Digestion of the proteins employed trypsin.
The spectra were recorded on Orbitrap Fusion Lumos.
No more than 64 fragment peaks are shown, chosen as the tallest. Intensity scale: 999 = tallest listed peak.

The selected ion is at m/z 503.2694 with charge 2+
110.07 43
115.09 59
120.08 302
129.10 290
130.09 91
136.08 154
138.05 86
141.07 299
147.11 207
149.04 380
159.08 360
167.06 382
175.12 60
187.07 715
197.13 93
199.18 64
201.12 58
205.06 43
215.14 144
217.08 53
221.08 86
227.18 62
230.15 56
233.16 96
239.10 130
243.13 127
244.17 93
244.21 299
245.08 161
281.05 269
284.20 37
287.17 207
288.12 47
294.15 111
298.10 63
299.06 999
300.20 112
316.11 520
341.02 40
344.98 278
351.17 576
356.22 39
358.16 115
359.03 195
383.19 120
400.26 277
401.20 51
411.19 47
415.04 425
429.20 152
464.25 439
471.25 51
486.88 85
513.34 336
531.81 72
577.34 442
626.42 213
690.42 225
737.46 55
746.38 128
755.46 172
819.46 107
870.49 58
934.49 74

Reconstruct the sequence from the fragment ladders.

For the precursor at m/z 503.2694 in charge state 2+, the neutral mass is 1004.524 Da.

The y ladder begins at 19.018 (water plus a proton) and is read from the C-terminus:
y1 147.11: +128.09 = K
y2 294.15: +147.04 = M(+15.99)
y3 351.17: +57.02 = G
y4 464.25: +113.08 = L/I
y5 577.34: +113.09 = L/I
y6 690.42: +113.08 = L/I
y7 819.46: +129.04 = E
y8 934.49: +115.03 = D
Gap between the last y ion and the whole peptide (MH+): 71.04 = A

b series | from N-terminus | start H+ (1.007):
b? 187.07: +186.06 = a gap consistent with W, or A + D, or E + G
b? 316.11: +129.04 = E
b? 429.20: +113.09 = L/I

The assignment is ADELLIGM[+15.9949]K, and calculation gives its mass as 1004.521 Da. Note that the steps do not separate L from I.

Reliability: 99%
Assigned peaks:
129.10  y1-H2O
130.09  y1-NH3
147.11  y1
159.08  a2
187.07  b2
230.15  y2-CH4SO
284.20  LIG internal
287.17  y3-CH4SO
288.12  a3
294.15  y2
298.10  b3-H2O
316.11  b3
351.17  y3
356.22  ELL internal
358.16  DEL internal
400.26  y4-CH4SO
401.20  a4
411.19  b4-H2O
429.20  b4
464.25  y4
471.25  DELL internal
513.34  y5-CH4SO
577.34  y5
626.42  y6-CH4SO
690.42  y6
755.46  y7-CH4SO
819.46  y7
870.49  y8-CH4SO
934.49  y8